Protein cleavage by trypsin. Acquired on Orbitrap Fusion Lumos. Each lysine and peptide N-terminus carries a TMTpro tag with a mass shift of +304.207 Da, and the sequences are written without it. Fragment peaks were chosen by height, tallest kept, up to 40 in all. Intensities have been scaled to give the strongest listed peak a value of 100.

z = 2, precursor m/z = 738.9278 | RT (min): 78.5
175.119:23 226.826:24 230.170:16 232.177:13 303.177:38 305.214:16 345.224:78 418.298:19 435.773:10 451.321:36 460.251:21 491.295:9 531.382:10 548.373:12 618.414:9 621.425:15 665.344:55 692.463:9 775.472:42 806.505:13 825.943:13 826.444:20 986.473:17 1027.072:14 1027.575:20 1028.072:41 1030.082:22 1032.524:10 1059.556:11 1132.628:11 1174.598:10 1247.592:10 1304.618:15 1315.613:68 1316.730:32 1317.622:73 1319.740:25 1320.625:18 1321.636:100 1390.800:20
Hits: {"IISWNVN[Deamidated]GIR": "50%", "LISWNVN[Deamidated]GLR": "50%"}
Peaks accounted for (top candidate):
* 175.119 = y(1)+
* 305.214 = tag ion
* 345.224 = y(3)+
* 418.298 = b(1)+
* 460.251 = y(4)+
* 531.382 = b(2)+
* 618.414 = b(3)+
* 1059.556 = y(9)+
* 1132.628 = b(7)+